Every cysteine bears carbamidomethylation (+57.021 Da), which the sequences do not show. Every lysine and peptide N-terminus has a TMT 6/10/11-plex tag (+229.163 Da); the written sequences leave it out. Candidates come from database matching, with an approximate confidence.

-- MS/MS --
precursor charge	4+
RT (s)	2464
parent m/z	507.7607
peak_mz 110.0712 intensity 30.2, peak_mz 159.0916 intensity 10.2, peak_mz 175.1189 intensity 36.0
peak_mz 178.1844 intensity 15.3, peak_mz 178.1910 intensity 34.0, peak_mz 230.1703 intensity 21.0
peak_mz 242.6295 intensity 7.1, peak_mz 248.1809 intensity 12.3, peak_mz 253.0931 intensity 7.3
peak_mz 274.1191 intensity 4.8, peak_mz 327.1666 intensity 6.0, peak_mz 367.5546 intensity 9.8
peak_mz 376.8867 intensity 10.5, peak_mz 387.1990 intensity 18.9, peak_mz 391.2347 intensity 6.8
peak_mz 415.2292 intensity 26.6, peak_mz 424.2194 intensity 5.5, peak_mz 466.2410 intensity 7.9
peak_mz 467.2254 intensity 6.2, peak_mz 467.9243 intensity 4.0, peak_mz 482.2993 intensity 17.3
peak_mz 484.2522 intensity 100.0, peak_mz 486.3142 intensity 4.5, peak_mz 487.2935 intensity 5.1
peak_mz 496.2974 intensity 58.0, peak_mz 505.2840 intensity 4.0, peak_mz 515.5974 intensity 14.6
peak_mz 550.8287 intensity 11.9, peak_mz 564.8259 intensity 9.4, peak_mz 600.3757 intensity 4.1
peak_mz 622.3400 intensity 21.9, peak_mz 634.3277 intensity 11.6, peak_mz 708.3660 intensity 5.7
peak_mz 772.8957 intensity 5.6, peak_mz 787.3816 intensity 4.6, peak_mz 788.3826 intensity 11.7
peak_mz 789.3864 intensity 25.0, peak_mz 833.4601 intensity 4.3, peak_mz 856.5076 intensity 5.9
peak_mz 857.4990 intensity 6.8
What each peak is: y4+ (484.25); b5++ (496.30); y1+ (175.12); imm. H (110.07); b7+++ (415.23); b7++ (622.34); tag ion (230.17); y3+ (387.20); b9+++ (515.60); b4+ (634.33); b6+++ (376.89); imm. W (159.09); b6++ (564.83); y4-H2O+ (466.24); int HD (253.09); y4++ (242.63); y4-NH3+ (467.23); b9++ (772.90); b5-H2O++ (487.29); b3+ (505.28)
Rank 1: SSTEKHDWDPPDR (99%)
PTMs: only the fixed ones
Chemical formula: C82[13C]8H136N22[15N]2O29
Calculated mass: 2027.0114 Da
Explained intensity: 67%
Cleavages seen: 8 of 12
Organism: Homo sapiens
Order taken from the database: S1-T3, W8-D9, P11-D12

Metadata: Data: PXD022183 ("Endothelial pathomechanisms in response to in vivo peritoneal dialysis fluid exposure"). Derived from Homo sapiens. Proteins were cut into peptides with trypsin. Which instrument and fragmentation? Q Exactive and HCD.